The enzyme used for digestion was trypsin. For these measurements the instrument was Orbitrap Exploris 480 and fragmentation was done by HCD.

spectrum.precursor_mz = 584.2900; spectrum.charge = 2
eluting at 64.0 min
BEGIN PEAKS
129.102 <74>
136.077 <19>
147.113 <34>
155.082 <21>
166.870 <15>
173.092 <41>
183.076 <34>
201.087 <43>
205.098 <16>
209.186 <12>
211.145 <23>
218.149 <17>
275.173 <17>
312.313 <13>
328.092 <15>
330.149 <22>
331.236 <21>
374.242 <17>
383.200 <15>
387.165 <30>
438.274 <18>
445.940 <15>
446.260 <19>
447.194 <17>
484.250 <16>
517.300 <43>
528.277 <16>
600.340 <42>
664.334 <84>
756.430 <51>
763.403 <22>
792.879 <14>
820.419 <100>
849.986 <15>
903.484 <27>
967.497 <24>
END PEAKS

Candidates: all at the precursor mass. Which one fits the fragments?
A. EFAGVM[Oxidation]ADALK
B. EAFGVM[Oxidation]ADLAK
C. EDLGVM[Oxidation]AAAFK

Candidate B.

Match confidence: confident, 99%
Marked peaks: y1-H2O 129.102 | y1 147.113 | a2 173.092 | b2-H2O 183.076 | b2 201.087 | int(FG) 205.098 | y2 218.149 | b3-H2O 330.149 | y3 331.236 | b4-H2O 387.165 | y4 446.260 | int(M[Oxidation]ADL) 447.194 | y9²⁺ 484.250 | y5 517.300 | y6-CH4SO 600.340 | y6 664.334 | y8-CH4SO 756.430 | y7 763.403 | y8 820.419 | y9 967.497